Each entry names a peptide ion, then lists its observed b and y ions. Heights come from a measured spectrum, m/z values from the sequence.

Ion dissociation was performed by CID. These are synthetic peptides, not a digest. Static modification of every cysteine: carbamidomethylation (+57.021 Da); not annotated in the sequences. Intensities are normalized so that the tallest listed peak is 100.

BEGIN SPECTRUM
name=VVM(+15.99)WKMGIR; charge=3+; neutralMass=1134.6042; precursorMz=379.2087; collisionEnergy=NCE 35
1) 175.119/7 = y1
2) 199.144/12 = b2
3) 238.636/1 = y4^2
4) 288.203/2 = y2
5) 330.681/4 = b5^2
6) 345.224/6 = y3
7) 346.180/14 = b3
8) 395.723/14 = y6^2
9) 469.241/100 = y7^2
10) 476.265/7 = y4
11) 518.775/45 = y8^2
12) 532.259/1 = b4
END SPECTRUM

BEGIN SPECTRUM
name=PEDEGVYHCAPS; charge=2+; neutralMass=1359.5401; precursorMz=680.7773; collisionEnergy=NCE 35
1) 203.103/11 = y2
2) 227.103/22 = b2
3) 342.130/100 = b3
4) 471.172/6 = b4
5) 544.211/11 = b9^2
6) 571.229/22 = y5
7) 579.730/11 = b10^2
8) 627.262/22 = b6
9) 628.256/22 = b11^2
10) 632.251/6 = y11^2
11) 734.293/17 = y6
12) 790.325/6 = b7
13) 890.383/11 = y8
14) 927.384/17 = b8
15) 1087.415/11 = b9
16) 1134.452/11 = y10
17) 1158.452/72 = b10
END SPECTRUM

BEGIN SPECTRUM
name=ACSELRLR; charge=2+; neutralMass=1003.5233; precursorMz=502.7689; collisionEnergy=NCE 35
1) 175.119/55 = y1
2) 232.075/43 = b2
3) 279.198/100 = y4^2
4) 288.203/39 = y2
5) 319.107/8 = b3
6) 343.719/10 = y5^2
7) 359.171/6 = b6^2
8) 387.235/55 = y6^2
9) 415.713/2 = b7^2
10) 444.304/12 = y3
11) 448.150/24 = b4
12) 467.250/53 = y7^2
13) 557.388/55 = y4
14) 561.234/4 = b5
15) 686.431/8 = y5
16) 717.335/61 = b6
17) 773.463/33 = y6
18) 830.419/75 = b7
END SPECTRUM

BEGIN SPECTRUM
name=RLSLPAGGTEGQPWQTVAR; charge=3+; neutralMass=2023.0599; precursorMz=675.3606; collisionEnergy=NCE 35
1) 246.156/6 = y2
2) 270.192/1 = b2
3) 284.184/2 = b5^2
4) 345.224/3 = y3
5) 357.224/1 = b3
6) 427.248/4 = b9^2
7) 429.235/66 = y7^2
8) 446.272/11 = y4
9) 470.309/12 = b4
10) 491.769/12 = b10^2
11) 493.264/6 = y8^2
12) 520.280/11 = b11^2
13) 521.775/7 = y9^2
14) 567.361/3 = b5
15) 574.331/12 = y5
16) 584.309/100 = b12^2
17) 586.296/5 = y10^2
18) 632.836/13 = b13^2
19) 636.820/7 = y11^2
20) 638.398/12 = b6
21) 665.331/4 = y12^2
22) 693.842/2 = y13^2
23) 695.420/5 = b7
24) 725.875/11 = b14^2
25) 729.360/2 = y14^2
26) 752.441/5 = b8
27) 760.410/8 = y6
28) 777.887/11 = y15^2
29) 789.905/18 = b15^2
30) 834.429/5 = y16^2
31) 840.429/10 = b16^2
32) 853.489/10 = b9
33) 857.463/100 = y7
34) 877.945/2 = y17^2
35) 889.963/26 = b17^2
36) 925.481/11 = b18^2
37) 982.532/10 = b10
38) 985.521/6 = y8
39) 1039.553/4 = b11
40) 1042.543/13 = y9
41) 1167.612/21 = b12
42) 1171.585/1 = y10
END SPECTRUM

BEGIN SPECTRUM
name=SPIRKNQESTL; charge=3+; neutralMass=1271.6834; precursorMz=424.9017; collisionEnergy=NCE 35
1) 132.102/4 = y1
2) 233.150/3 = y2
3) 410.214/6 = y7^2
4) 412.741/37 = b7^2
5) 477.262/3 = b8^2
6) 488.265/2 = y8^2
7) 520.778/6 = b9^2
8) 544.807/7 = y9^2
9) 571.302/100 = b10^2
10) 593.333/1 = y10^2
END SPECTRUM

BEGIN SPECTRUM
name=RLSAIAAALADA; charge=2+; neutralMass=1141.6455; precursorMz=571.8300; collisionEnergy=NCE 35
1) 205.082/5 = y2
2) 276.119/7 = y3
3) 342.214/3 = b7^2
4) 377.732/19 = b8^2
5) 389.203/13 = y4
6) 428.262/2 = b4
7) 434.274/64 = b9^2
8) 460.240/13 = y5
9) 469.793/100 = b10^2
10) 527.306/84 = b11^2
11) 531.277/5 = y6
12) 541.346/15 = b5
13) 602.314/7 = y7
14) 612.383/10 = b6
15) 683.420/24 = b7
16) 715.398/2 = y8
17) 754.457/45 = b8
18) 867.541/27 = b9
19) 938.578/19 = b10
END SPECTRUM

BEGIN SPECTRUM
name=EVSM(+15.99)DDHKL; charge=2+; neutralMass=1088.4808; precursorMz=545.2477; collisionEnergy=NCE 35
1) 260.197/14 = y2
2) 397.256/43 = y3
3) 415.653/14 = b7^2
4) 431.192/100 = y7^2
5) 479.700/29 = b8^2
6) 480.726/71 = y8^2
7) 693.240/14 = b6
8) 861.377/57 = y7
END SPECTRUM

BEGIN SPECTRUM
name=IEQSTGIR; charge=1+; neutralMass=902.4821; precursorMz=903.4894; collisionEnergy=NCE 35
1) 345.224/4 = y3
2) 371.193/4 = b3
3) 446.272/7 = y4
4) 458.225/2 = b4
5) 533.304/5 = y5
6) 616.294/3 = b6
7) 661.363/100 = y6
8) 729.378/3 = b7
9) 790.405/1 = y7
END SPECTRUM

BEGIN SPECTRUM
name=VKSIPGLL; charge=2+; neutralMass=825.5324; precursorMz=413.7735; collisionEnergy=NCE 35
1) 132.102/11 = y1
2) 228.171/14 = b2
3) 245.186/3 = y2
4) 302.207/3 = y3
5) 348.226/16 = b7^2
6) 399.260/100 = y4
7) 428.287/48 = b4
8) 525.340/4 = b5
9) 582.361/4 = b6
10) 599.376/15 = y6
11) 695.445/50 = b7
12) 727.471/3 = y7
END SPECTRUM